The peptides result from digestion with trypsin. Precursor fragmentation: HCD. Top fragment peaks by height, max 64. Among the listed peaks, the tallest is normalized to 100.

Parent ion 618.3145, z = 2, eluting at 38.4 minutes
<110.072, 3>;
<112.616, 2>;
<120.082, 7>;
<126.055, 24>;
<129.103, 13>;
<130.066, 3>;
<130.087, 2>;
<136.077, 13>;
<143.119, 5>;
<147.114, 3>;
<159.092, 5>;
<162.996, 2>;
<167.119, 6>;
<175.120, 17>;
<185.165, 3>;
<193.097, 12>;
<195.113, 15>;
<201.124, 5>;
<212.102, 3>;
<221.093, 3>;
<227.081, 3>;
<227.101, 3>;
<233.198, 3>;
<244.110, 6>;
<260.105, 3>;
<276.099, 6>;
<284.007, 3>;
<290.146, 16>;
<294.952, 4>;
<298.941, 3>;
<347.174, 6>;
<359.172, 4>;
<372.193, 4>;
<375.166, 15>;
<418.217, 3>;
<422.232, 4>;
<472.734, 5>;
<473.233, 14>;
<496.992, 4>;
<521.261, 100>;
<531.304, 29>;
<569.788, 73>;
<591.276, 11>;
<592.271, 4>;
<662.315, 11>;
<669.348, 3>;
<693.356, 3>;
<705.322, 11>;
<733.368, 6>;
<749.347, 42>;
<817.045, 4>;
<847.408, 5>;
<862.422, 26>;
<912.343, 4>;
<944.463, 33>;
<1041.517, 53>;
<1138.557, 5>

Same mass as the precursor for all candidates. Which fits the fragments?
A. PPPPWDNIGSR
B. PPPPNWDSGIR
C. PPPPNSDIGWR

(C)

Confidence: 99%
Peak annotations: 159.092 (Imm-W) | 167.119 (a2) | 175.120 (y1) | 195.113 (b2) | 212.102 (internal PN) | 244.110 (internal GW) | 418.217 (y3) | 472.734 (y8 2+) | 521.261 (y9 2+) | 531.304 (y4) | 569.788 (y10 2+) | 705.322 (b7) | 733.368 (y6) | 847.408 (y7) | 944.463 (y8) | 1041.517 (y9) | 1138.557 (y10)